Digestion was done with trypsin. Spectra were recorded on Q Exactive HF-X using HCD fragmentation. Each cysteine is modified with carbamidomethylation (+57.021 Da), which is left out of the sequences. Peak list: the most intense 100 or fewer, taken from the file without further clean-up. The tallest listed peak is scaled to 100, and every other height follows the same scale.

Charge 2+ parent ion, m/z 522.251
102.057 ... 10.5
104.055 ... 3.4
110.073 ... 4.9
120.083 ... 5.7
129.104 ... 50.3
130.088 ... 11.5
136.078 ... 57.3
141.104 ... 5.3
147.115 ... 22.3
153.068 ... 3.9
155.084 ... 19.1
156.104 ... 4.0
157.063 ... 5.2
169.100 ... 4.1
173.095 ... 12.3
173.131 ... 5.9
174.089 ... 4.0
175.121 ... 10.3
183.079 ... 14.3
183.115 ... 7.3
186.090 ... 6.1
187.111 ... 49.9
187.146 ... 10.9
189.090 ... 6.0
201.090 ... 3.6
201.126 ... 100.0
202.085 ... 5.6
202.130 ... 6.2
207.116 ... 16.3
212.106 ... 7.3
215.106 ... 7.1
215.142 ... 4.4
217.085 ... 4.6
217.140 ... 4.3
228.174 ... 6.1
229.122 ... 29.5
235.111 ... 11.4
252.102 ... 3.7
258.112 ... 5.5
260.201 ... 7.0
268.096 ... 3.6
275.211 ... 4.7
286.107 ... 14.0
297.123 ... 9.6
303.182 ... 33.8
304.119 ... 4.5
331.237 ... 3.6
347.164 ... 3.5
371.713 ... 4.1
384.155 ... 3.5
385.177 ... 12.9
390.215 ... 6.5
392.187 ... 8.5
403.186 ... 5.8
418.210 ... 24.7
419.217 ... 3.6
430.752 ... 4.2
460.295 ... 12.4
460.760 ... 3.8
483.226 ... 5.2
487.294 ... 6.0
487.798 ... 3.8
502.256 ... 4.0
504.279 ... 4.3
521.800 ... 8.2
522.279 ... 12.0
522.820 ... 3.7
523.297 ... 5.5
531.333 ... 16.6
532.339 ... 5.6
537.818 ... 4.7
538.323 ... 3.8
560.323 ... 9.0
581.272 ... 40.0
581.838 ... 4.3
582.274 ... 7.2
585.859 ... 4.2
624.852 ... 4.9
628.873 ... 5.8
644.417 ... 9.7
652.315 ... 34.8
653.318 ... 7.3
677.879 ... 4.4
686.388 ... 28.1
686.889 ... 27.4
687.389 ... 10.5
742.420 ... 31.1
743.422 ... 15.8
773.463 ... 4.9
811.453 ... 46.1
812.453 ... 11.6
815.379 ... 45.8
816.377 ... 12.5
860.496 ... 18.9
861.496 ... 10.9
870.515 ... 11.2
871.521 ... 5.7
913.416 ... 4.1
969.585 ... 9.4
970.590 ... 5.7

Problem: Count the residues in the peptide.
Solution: The peptide is 9 residues long.

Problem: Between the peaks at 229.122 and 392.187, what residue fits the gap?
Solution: A residue mass of 163.063, that of tyrosine (Y), matches the observed gap of 163.065.

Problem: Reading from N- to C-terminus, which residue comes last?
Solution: R, that is, arginine.

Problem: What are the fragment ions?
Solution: y_1 +R (175.121), y_3 +GA (303.182), y_4 +N(+0.98) (418.210), y_5 +Y (581.272), y_6 +A (652.315), y_7 +Y (815.379), b_2 +DI (229.122), b_3 +Y (392.187), a_2 (201.126), immonium Y (136.078), a_2 13C (202.130), y_4 13C (419.217), y_5 13C (582.274), y_6 13C (653.318), y_7 13C (816.377)

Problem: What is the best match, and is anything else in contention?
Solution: DIYAYN(+0.98)GAR (confidence 99%)